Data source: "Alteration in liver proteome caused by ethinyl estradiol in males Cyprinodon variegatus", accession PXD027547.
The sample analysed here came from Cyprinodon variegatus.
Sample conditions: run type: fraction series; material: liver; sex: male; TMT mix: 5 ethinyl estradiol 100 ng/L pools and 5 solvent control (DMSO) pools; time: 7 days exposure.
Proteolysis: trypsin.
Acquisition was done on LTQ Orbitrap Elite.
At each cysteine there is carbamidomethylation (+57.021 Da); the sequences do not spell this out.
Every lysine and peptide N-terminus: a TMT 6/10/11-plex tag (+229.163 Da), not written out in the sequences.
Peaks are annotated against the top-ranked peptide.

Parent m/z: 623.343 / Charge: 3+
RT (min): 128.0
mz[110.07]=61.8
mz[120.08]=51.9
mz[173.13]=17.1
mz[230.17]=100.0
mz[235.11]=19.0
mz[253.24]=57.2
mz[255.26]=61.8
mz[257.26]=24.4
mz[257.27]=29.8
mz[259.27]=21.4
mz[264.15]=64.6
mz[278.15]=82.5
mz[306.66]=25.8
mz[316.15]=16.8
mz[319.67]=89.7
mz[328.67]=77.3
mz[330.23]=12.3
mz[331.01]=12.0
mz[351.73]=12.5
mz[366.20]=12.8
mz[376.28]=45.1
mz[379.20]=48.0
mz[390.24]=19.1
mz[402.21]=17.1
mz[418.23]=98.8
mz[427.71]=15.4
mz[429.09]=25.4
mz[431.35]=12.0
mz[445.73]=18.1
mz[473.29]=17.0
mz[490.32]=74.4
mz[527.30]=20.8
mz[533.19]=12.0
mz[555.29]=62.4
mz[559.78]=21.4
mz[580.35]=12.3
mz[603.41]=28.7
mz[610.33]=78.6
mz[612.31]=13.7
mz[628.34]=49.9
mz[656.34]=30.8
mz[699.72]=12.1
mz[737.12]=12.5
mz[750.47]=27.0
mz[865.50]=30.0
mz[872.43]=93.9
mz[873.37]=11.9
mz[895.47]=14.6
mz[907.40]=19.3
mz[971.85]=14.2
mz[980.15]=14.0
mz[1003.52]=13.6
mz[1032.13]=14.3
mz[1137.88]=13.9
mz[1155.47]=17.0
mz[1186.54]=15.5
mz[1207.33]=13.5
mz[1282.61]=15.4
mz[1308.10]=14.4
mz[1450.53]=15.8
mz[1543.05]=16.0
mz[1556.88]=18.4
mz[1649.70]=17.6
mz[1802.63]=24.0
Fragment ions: imm. H (110.07); imm. F (120.08); whole tag (230.17); internal FS (235.11); b3²⁺ (278.15); internal SID (316.15); b4-H2O²⁺ (319.67); b4²⁺ (328.67); y1 (376.28); a2 (390.24); b5²⁺ (402.21); b2 (418.23); b6²⁺ (445.73); y2-NH3 (473.29); y2 (490.32); a3 (527.30); b3 (555.29); b8²⁺ (559.78); y3 (603.41); a4 (628.34); b4 (656.34); y4 (750.47); y5 (865.50); b6-H2O (872.43); b7 (1003.52)
ID: GMHTFSIDFINK - very strong, 99%
Matched intensity: 57%; Cleavages seen: 10 of 11; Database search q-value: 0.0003; Species: Cyprinodon variegatus; Neutral mass: 1867.007 Da